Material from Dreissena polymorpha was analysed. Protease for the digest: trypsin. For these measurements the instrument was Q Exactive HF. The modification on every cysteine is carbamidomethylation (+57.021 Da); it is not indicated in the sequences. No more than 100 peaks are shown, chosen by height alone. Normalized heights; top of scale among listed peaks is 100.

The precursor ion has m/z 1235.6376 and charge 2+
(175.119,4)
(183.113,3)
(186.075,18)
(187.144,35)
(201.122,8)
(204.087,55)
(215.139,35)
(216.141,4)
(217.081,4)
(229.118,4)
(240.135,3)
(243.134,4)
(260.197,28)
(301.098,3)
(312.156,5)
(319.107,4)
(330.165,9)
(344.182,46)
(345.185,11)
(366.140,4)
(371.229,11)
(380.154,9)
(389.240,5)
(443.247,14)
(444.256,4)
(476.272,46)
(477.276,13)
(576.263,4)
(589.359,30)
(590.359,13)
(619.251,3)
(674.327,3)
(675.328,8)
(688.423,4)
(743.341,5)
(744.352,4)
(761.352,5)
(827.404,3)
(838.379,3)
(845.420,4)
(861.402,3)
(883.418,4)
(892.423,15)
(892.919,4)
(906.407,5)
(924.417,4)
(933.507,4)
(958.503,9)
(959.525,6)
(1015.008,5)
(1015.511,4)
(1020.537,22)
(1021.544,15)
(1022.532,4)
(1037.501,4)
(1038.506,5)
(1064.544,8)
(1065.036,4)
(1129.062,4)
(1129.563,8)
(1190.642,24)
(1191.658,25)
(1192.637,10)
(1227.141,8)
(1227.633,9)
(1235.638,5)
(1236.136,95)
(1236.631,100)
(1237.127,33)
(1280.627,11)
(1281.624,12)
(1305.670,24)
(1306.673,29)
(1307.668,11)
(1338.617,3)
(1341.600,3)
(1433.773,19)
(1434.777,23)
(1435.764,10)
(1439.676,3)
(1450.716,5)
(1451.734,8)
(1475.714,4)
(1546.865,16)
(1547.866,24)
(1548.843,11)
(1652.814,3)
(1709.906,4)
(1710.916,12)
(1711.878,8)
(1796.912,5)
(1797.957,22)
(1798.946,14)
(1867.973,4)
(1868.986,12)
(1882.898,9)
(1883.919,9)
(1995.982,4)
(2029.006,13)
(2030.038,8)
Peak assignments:
- y2 +IK, 260.20
- y3 +E, 389.24
- y4 +S, 476.27
- y5 +I, 589.36
- y6 +V, 688.42
- y8 +NM, 933.51
- y9 +S, 1020.54
- y11 +GI, 1190.64
- y12 +D, 1305.67
- y13 +K, 1433.77
- y14 +L, 1546.87
- y15 +Y, 1709.91
- y17 +AS, 1867.97
- b2 +TL, 215.14
- b3 +E, 344.18
- b4 +V, 443.25
- b6 +CA, 674.33
- b7 +S, 761.35
- b8 +Y, 924.42
- b9 +L, 1037.50
- b11 +KD, 1280.63
- b13 +GI, 1450.72
- y3-H2O, 371.23
- b7-H2O, 743.34
- b8-H2O, 906.41
- b16-NH3++, 883.42
- a2, 187.14
- parent-NH3++, 1227.14
- parent++, 1235.64
- int. IS-H2O, 183.11
- int. IS, 201.12
- int. SE, 217.08
- int. EV, 229.12
- int. LE, 243.13
- int. CAS-H2O, 301.10
- int. ISE-H2O, 312.16
- int. CAS, 319.11
- int. ISE, 330.17
- b2 iso1, 216.14
- b3 iso1, 345.19
- y4 iso1, 477.28
- y5 iso1, 590.36
- y9 iso1, 1021.54
- parent-NH3++ iso1, 1227.63
- b11 iso1, 1281.62
- y12 iso1, 1306.67
- y12 iso2, 1307.67
- y13 iso1, 1434.78
- y14 iso1, 1547.87
ID: TLEVCASYLKDGISNMVISEIK
Estimated confidence: 99%
Calculated mass: 2469.2495 Da
Mass error: +4.5 ppm
Matched intensity: 50%
Bonds covered: 17 of 21
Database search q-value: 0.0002
From protein: Alpha-2-macroglobulin (DPMN_107739, A0A9D4K7I7)
Protein positions: 1499-1520
Taxon: Dreissena polymorpha